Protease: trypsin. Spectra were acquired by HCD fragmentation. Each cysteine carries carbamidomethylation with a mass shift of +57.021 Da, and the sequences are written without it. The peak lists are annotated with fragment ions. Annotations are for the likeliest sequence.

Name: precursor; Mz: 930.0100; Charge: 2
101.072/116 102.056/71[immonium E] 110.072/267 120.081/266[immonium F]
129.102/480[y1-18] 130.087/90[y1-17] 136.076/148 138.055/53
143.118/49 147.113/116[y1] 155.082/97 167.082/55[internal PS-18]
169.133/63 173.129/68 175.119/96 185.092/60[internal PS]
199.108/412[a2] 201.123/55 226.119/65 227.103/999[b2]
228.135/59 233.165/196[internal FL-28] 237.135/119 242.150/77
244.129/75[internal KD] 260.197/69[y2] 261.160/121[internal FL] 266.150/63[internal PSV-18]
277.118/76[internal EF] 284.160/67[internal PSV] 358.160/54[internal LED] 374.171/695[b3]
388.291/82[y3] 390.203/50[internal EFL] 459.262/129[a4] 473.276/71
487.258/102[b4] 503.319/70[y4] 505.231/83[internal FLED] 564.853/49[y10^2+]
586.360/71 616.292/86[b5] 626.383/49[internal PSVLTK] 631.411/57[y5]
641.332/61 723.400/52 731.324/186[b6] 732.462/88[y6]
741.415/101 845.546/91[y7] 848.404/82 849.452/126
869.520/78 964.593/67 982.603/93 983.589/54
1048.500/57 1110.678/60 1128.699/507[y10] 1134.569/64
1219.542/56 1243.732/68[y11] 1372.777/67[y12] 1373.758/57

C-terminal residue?
Lysine, K.

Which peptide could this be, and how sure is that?
1. PEFLEDPSVLTKDKLK [99%]

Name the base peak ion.
m/z 227.103 = b2; the first 2 residues (PE), charge 1+.

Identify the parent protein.
Lamina-associated polypeptide 2, isoform alpha (TMPO, P42166), residues 2 to 17.

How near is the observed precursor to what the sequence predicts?
The calculated m/z comes out at 930.0117, for an error of -1.8 ppm.

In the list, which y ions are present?
y1, y2, y3, y4, y5, y6, y7, y10, y11 and y12.